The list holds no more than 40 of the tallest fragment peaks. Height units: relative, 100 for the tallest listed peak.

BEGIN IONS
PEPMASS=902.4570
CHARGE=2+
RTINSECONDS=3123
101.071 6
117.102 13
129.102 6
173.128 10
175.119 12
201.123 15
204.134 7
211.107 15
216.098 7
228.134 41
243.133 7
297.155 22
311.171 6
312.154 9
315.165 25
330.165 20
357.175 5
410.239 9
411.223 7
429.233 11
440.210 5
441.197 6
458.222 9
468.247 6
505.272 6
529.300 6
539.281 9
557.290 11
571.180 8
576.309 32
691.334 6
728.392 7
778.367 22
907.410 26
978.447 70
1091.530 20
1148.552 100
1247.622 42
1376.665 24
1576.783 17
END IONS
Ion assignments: 101.07 immonium Q; 173.13 internal-SL-CO; 175.12 y1; 201.12 internal-SL; 211.11 b2-NH3; 216.10 internal-QS; 228.13 b2; 243.13 internal-LE; 297.16 b3-H2O; 312.15 internal-SLE-H2O; 315.17 b3; 330.17 internal-SLE; 410.24 b4-H2O; 411.22 b4-NH3; 429.23 internal-SLEV; 458.22 internal-QSLE; 505.27 y5; 529.30 a5; 539.28 b5-H2O; 557.29 b5; 576.31 y6; 691.33 y7; 778.37 y8; 907.41 y9; 978.45 y10; 1091.53 y11; 1148.55 y12; 1247.62 y13; 1376.67 y14; 1576.78 y16
Candidate sequences:
1) VQSLEVGIAESDASAATR	99%
Molecular formula: C74H126N22O30
Intensity explained: 90%
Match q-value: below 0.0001
Species: Drosophila melanogaster

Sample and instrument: Organism of origin: Drosophila melanogaster. Enzyme used for proteolysis: trypsin. Fragmentation: HCD; instrument: Q Exactive.